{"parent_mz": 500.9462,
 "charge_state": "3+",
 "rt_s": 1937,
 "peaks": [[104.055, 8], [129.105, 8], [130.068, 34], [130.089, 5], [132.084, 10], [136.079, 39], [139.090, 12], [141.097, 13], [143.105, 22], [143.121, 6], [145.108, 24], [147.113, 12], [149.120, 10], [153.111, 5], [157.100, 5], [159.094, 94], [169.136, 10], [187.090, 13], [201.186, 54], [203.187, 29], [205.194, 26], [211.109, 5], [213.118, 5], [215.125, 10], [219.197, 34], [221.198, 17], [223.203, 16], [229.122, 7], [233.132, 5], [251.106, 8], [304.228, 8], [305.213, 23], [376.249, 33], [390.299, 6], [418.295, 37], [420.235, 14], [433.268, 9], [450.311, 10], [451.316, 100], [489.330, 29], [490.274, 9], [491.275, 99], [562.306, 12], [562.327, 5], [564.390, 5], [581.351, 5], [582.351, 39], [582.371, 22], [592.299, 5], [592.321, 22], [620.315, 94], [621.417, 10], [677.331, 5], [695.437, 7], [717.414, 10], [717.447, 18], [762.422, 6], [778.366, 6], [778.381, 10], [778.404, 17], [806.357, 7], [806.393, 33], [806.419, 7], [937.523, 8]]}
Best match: (itraq8)-ADEWLMK(itraq8), probability 99%
Mods: an iTRAQ 8-plex tag on the N-terminus and an iTRAQ 8-plex tag on K7
Calculated monoisotopic mass: 1499.8268 Da
Matched intensity: 37%
Bonds covered: 6 of 6
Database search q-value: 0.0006
Observed mass: 1499.817 Da
Residues the ladder does not order: none
Fragment annotation:
- 104.055: imm M
- 305.213: tag ion
- 376.249: b1
- 451.316: y1
- 491.275: b2
- 582.351: y2
- 592.321: a3
- 620.315: b3
- 695.437: y3
- 778.404: a4
- 806.393: b4

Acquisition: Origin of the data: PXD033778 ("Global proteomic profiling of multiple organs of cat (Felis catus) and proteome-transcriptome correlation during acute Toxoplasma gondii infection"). The sample was taken from Felis catus. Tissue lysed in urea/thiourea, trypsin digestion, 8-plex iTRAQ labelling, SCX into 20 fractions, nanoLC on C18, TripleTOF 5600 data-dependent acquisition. Sample details: time: 7 days post-infection. enzyme=trypsin. Analysis was carried out on TripleTOF 5600.